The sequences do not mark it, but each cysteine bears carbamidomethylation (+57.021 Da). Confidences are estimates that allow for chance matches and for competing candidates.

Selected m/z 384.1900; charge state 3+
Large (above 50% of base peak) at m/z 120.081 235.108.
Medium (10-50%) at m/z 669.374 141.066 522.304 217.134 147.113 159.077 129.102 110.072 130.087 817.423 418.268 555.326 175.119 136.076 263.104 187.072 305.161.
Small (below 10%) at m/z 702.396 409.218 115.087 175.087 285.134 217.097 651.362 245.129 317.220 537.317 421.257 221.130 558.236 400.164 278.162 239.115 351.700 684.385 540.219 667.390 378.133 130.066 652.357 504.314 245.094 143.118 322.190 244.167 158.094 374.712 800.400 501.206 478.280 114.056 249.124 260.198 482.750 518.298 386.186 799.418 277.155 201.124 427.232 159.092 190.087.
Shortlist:
- ADFDFHTGLK, almost certain
Theoretical neutral mass: 1149.5455 Da
Intensity explained: 58%
Order taken from the database: A1-D2
Peaks accounted for: 110.072 (imm. H); 120.081 (imm. F); 129.102 (y(1)-H2O+); 130.087 (y(1)-NH3+); 147.113 (y(1)+); 159.077 (a(2)+); 187.072 (b(2)+); 201.124 (y(4)-NH3++); 235.108 (internal DF-CO); 239.115 (internal HT); 260.198 (y(2)+); 263.104 (internal DF); 285.134 (internal FH); 317.220 (y(3)+); 351.700 (y(6)++); 378.133 (internal DFD); 386.186 (internal FHT); 400.164 (internal DFH); 409.218 (y(7)++); 418.268 (y(4)+); 482.750 (y(8)++); 537.317 (y(5)-H2O+); 555.326 (y(5)+); 684.385 (y(6)-H2O+); 702.396 (y(6)+); 799.418 (y(7)-H2O+); 800.400 (y(7)-NH3+); 817.423 (y(7)+)

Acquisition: Source species: Homo sapiens. The sample: material: integrin adhesion complexes from keratinocytes; time: 72 h culture; extract: DTBP-crosslinked integrin adhesion complex isolation, in-gel trypsin digestion. Protease: trypsin. The peptides were measured on Q Exactive HF.